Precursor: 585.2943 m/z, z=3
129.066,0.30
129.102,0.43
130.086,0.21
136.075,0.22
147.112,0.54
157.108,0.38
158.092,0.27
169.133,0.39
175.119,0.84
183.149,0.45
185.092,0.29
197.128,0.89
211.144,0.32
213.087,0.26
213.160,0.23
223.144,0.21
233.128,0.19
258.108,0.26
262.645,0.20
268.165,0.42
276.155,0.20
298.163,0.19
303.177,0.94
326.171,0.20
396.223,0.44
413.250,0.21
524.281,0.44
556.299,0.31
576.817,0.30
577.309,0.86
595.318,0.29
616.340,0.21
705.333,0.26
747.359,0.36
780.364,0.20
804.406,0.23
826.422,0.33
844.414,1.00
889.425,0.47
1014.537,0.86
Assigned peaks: y1 +K at 147.112, y2 +E at 276.155, y8 at 889.425, b2 +(+26.02)-QL at 268.165, b3 +Q at 396.223, b4 +Q at 524.281, b5 +A at 595.318, y1-H2O at 129.102, y1-NH3 at 130.086, b5-H2O at 577.309, internal-GAE at 258.108
Potential peptides:
1. (+26.02)-QLQQAQAAGAEQEVEK 40%
Precursor neutral mass: 1752.861 Da

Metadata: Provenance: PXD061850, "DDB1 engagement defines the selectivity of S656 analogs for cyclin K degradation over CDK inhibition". Taxon: Homo sapiens. For digestion, trypsin was used. Acquired on Q Exactive HF with HCD.